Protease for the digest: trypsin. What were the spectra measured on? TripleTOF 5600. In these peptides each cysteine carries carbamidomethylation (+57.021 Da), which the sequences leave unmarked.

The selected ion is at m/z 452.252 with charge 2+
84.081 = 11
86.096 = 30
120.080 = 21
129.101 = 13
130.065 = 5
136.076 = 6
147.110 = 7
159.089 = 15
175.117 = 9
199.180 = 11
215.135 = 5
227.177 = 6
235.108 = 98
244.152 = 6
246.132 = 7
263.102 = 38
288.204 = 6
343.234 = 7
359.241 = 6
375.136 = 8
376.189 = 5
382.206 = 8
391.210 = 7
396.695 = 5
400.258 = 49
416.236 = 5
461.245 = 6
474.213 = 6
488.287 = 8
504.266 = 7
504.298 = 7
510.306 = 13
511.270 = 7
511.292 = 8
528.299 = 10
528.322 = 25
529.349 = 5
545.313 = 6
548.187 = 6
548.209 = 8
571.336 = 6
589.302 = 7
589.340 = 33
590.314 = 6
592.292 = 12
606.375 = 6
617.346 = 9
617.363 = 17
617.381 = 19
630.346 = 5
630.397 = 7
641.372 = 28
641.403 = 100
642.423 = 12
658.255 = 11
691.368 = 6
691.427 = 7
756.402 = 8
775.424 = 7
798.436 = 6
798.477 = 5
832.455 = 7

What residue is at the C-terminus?
Residue: lysine (K).

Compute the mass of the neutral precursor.
Multiplying (m/z − 1.00728) by 2 gives a neutral mass of 902.489 Da.

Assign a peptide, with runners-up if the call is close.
{"DFLQGPVK": "high"}

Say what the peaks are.
641.403,y6
235.108,a2
400.258,y4
263.102,b2
86.096,imm. L/I
528.322,y5
120.080,imm. F
84.081,imm. K-NH3
511.292,y5-NH3
147.110,y1
343.234,y3
376.189,b3

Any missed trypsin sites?
No.

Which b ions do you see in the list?
b2 and b3.

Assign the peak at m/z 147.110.
That peak, m/z 147.110, is y1: the last residue (K), charge 1+.